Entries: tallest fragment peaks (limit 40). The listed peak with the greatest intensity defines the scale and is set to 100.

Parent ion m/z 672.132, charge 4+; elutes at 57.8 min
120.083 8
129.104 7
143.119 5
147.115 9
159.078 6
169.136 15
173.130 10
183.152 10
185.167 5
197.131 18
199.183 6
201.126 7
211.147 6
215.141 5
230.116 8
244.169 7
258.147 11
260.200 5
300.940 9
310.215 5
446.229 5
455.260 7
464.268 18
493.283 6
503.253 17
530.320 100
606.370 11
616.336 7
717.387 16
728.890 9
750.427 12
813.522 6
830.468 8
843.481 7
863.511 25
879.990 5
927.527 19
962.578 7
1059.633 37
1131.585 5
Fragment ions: 147.115 (y(1)) | 446.229 (y(4)) | 503.253 (y(5)) | 616.336 (y(6)) | 717.387 (y(7)) | 830.468 (y(8)) | 927.527 (y(9)) | 464.268 (y(9) 2+) | 493.283 (b(4)) | 606.370 (b(5)) | 879.990 (b(16) 2+) | 129.104 (y(1)-H2O) | 455.260 (y(9)-H2O 2+) | 215.141 (a(2)) | 310.215 (int. PVI)
Sequence: ELLHLPSTN[Deamidated]DKPVITVPLTLGPSDK
Match probability: 0.70
Observed mass: 2684.499 Da

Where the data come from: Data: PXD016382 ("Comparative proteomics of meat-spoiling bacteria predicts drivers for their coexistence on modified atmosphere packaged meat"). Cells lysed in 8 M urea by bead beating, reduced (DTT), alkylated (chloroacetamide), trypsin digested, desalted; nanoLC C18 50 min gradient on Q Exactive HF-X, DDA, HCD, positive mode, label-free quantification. Experimental condition: material: bacterial cells; medium: meat simulation medium; time: exponential growth phase. The protease here was trypsin. Spectra were acquired by HCD fragmentation; the instrument was Q Exactive HF-X.